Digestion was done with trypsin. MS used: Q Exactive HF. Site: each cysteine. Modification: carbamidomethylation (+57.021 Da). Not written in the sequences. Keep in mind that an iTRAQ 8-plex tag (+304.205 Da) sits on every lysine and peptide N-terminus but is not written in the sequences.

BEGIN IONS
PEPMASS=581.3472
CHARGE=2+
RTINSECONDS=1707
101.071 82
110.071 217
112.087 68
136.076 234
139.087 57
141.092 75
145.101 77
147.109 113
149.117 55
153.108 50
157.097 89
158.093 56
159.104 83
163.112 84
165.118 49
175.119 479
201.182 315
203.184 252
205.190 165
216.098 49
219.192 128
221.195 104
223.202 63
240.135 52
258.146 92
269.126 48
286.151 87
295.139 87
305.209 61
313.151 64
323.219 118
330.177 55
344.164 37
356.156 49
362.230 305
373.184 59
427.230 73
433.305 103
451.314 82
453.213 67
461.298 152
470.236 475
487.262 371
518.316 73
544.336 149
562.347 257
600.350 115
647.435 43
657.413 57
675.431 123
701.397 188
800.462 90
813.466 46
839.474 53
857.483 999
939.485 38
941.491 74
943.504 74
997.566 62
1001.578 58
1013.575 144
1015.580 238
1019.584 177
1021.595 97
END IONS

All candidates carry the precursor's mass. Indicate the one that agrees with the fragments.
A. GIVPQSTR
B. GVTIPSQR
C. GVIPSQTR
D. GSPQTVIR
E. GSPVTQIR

B

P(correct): 99%
Peak labels:
- y1, 175.119
- y4-NH3, 470.236
- y4, 487.262
- b1, 362.230
- b3, 562.347
- y6, 701.397
- b2, 461.298
- b3-H2O, 544.336
- b4, 675.431
- y5, 600.350
- a2, 433.305
- y7, 800.462
- int(PSQ-H2O), 295.139
- y2-NH3, 286.151
- imm(Q), 101.071
- imm(R-NH3), 112.087
- int(PSQ), 313.151
- y3-NH3, 373.184
- b4-H2O, 657.413
- y1-NH3, 158.093
- a4, 647.435